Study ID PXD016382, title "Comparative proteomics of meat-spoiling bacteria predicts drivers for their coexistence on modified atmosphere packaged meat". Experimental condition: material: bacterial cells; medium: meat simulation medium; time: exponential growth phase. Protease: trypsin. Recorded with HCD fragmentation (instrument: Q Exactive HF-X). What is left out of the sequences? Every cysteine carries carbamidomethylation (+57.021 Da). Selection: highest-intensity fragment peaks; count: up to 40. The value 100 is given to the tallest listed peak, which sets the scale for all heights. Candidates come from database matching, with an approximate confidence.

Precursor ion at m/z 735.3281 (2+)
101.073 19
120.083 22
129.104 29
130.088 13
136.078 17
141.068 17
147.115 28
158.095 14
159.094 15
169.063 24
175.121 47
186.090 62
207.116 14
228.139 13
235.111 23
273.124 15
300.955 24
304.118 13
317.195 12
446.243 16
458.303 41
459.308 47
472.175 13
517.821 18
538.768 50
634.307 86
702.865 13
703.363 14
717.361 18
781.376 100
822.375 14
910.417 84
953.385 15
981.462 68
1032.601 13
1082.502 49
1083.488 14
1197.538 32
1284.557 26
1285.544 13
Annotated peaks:
| m/z | ion |
|---|---|
| 120.08 | imm(F) |
| 158.10 | a2 |
| 169.06 | b2-NH3 |
| 175.12 | y1 |
| 186.09 | b2 |
| 273.12 | b3 |
| 304.12 | SDT internal |
| 317.20 | y3 |
| 446.24 | y4 |
| 472.18 | b5-NH3 |
| 634.31 | y6 |
| 781.38 | y7 |
| 910.42 | y8 |
| 981.46 | y9 |
| 1082.50 | y10 |
| 1197.54 | y11 |
| 1284.56 | y12 |
Candidate: ANSDTAEFGMEAAR 0.99
Modified residues: none
Monoisotopic mass: 1468.6253 Da
Mass error: +11.1 ppm
Intensity explained: 59%
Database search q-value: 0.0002
Measured neutral mass: 1468.642 Da
Order not fixed by the main ion series: A1-N2, G9-M10